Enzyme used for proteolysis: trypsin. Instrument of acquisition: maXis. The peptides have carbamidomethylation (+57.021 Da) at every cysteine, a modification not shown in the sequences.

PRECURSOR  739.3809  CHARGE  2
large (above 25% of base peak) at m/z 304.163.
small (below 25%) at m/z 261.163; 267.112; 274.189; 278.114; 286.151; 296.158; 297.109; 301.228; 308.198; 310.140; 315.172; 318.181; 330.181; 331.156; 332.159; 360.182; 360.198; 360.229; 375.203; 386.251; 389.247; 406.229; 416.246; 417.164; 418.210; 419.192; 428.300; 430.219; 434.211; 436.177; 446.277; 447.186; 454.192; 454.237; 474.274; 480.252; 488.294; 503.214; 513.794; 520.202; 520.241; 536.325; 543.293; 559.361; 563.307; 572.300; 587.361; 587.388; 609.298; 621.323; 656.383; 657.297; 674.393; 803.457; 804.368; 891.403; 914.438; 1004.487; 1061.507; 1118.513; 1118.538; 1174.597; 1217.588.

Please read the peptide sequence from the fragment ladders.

Precursor m/z 739.3809, charge 2+, neutral mass 1476.747 Da.

Starting from water plus a proton (19.018), the y series reads from the C-terminus:
y2 304.163: +285.145 = possibly E + R, or V + W
y3 419.192: +115.029 = D
y4 520.241: +101.049 = T
y5 657.297: +137.056 = H
y6 804.368: +147.071 = F
y7 891.403: +87.035 = S
y8 1004.487: +113.084 = L/I
y9 1061.507: +57.020 = G
y10 1118.513: +57.006 = G
y11 1217.588: +99.075 = V
From the last y ion up to MH+: 260.17 = possibly F + L/I

For the b series, read from the N-terminus and start from a proton (1.007):
b2 261.163: +260.156 = possibly F + L/I
b3 360.229: +99.066 = V
b? 474.274: +114.045 = a gap consistent with N, or G + G
b? 587.361: +113.087 = L/I
b? 674.393: +87.032 = S
b? 1174.597: +500.204 = an unassigned stretch
Subtracting water and the last b ion from MH+: 285.15 = possibly E + R, or V + W

Combined: (260.156 Da)VGGLSFHTD(285.145 Da). These steps give only the mass of each gap. L stands for leucine or isoleucine, which have the same mass.

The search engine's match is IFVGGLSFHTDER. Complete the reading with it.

The gap of 260.156 is IF, calculated 260.152.
The gap of 285.145 is ER, calculated 285.144.
The whole peptide comes to 1476.736 Da, against 1476.747 measured.

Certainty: secure
Fragment ions: 304.163 is y2; 891.403 is y7; 657.297 is y5; 520.241 is y4; 804.368 is y6; 261.163 is b2; 446.277 is a5; 474.274 is b5; 419.192 is y3; 559.361 is a6; 587.361 is b6; 1217.588 is y11; 360.229 is b3; 656.383 is b7-H2O; 1118.513 is y10; 1174.597 is b11; 609.298 is y11 2+; 1004.487 is y8; 286.151 is y2-H2O; 1061.507 is y9; 503.214 is y4-NH3; 674.393 is b7; 803.457 is b8-H2O